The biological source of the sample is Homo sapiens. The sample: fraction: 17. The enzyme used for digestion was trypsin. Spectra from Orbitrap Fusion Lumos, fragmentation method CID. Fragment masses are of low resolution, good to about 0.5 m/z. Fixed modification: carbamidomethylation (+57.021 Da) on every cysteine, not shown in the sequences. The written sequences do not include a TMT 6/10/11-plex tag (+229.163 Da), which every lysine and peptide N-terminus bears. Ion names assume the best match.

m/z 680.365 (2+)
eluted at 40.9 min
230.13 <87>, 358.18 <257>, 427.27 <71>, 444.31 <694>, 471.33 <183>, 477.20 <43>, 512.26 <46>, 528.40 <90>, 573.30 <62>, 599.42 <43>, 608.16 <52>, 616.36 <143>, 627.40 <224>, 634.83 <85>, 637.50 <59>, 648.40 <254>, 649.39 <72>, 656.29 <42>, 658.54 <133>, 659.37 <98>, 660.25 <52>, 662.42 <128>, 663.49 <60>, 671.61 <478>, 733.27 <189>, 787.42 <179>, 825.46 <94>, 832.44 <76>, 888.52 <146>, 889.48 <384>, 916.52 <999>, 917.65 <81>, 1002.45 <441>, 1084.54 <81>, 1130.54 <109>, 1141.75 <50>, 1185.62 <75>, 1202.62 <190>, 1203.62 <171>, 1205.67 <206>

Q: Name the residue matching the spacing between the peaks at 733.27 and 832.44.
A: Peak-to-peak difference 99.17; matches valine (V), residue mass 99.07.

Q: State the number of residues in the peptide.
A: Number of residues: 10.

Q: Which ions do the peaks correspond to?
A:
444.31	y(4)
573.30	y(5) +E
733.27	y(6) +C
832.44	y(7) +V
889.48	y(8) +G
1002.45	y(9) +L
358.18	b(1) +Q
471.33	b(2) +L
528.40	b(3) +G
627.40	b(4) +V
787.42	b(5) +C
916.52	b(6) +E
1084.54	b(8) +PA
1185.62	b(9) +T
427.27	y(4)-NH3
599.42	a(4)
888.52	a(6)
671.61	precursor-H2O++
917.65	b(6) 13C

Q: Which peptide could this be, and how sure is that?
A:
* QLGVCEPATR | 0.99

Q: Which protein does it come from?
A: Teneurin-3 (TENM3, Q9P273), residues 85 to 94.

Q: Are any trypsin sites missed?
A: Missed sites: 0.